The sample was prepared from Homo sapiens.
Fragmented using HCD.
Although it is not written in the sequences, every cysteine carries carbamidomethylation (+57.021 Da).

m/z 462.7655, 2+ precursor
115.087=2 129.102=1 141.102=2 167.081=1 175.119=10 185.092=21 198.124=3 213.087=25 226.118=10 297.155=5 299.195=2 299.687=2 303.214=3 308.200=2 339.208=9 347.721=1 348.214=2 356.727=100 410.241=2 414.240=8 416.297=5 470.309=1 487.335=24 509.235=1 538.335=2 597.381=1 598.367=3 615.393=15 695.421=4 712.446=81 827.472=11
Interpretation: PDPQALKR
Conf.: 0.99
Alternatives: none found
PTMs: none | Calculated monoisotopic mass: 923.5189 Da | Mass error: -2.6 ppm | Matched intensity: 95% | Species: Homo sapiens | Neutral mass: 923.516 Da
Peak identities: y1 (175.119) | a2 (185.092) | int. PQ-CO (198.124) | b2 (213.087) | int. PQ (226.118) | int. PQA (297.155) | y5-NH3++ (299.687) | y2 (303.214) | y5++ (308.200) | y6-NH3++ (348.214) | y6++ (356.727) | int. PQAL (410.241) | y7++ (414.240) | y3 (416.297) | y4-NH3 (470.309) | y4 (487.335) | b5 (509.235) | int. PQALK (538.335) | y5-NH3 (598.367) | y5 (615.393) | y6-NH3 (695.421) | y6 (712.446) | y7 (827.472)